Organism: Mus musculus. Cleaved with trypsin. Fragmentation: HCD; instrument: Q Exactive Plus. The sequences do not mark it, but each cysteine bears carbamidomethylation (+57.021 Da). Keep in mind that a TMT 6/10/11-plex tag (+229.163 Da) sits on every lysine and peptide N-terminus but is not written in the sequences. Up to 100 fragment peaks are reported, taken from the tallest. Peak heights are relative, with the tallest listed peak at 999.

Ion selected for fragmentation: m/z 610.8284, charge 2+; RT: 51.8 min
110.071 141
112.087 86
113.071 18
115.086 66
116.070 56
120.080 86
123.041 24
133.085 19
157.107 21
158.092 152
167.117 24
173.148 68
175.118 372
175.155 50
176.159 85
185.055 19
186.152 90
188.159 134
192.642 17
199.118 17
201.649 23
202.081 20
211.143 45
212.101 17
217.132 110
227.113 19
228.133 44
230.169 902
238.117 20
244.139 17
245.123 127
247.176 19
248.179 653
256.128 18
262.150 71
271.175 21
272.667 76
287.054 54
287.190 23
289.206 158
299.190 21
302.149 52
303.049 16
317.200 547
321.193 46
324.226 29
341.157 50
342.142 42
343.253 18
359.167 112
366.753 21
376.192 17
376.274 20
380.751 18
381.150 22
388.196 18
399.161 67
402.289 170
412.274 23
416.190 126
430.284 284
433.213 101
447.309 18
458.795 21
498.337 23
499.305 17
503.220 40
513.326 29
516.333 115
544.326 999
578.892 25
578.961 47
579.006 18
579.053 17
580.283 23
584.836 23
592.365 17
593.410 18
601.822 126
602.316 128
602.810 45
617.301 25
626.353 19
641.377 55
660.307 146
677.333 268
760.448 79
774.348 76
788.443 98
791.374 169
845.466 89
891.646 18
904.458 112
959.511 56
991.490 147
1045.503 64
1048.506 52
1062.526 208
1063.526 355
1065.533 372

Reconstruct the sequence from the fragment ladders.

The precursor m/z of 610.8284 at charge 2+ translates to a neutral mass of 1219.642 Da.

y-ion ladder, read starting at the C-terminus, from H2O plus a proton (19.018):
y1 175.118: +156.100 = R
y2 262.150: +87.032 = S
y3 376.192: +114.042 = N
y4 433.213: +57.021 = G
y5 580.283: +147.070 = F
y6 677.333: +97.050 = P
y7 791.374: +114.041 = N
y8 904.458: +113.084 = L/I
Gap between the last y ion and the whole peptide (MH+): 316.19 = S with the terminal +229.16

From the N-terminus, the b series, with one proton (1.007) as its origin:
b1 317.200: +316.193 = S with the terminal +229.16
b2 430.284: +113.084 = L/I
b3 544.326: +114.042 = N
b4 641.377: +97.051 = P
b5 788.443: +147.066 = F
b6 845.466: +57.023 = G
b7 959.511: +114.045 = N
From the end of the b ladder to the whole peptide (MH+, less water): 243.13 = tentatively R + S, order unknown

Match: SINPFGNSR, calculated mass 1219.651 Da. The mass differences alone cannot distinguish L from I.

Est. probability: 99%
Ion assignments: {"y1": 175.118, "y2": 262.150, "y3": 376.192, "y4": 433.213, "y5": 580.283, "y6": 677.333, "y7": 791.374, "y8": 904.458, "b1": 317.200, "b2": 430.284, "b3": 544.326, "b4": 641.377, "b5": 788.443, "b6": 845.466, "b7": 959.511, "y1-H2O": 157.107, "y1-NH3": 158.092, "y2-H2O": 244.139, "y2-NH3": 245.123, "y3-NH3": 359.167, "y4-NH3": 416.190, "y6-NH3": 660.307, "y7-NH3": 774.348, "b2-H2O": 412.274, "a1": 289.206, "a2": 402.289, "a3": 516.333, "a5": 760.448, "precursor-H2O^2+": 601.822, "precursor-NH3^2+": 602.316, "int NS": 202.081, "int NP": 212.101, "int IN": 228.133, "int PFG": 302.149, "int PFGNS": 503.220, "immonium R-NH3": 112.087, "immonium F": 120.080, "intact tag": 230.169}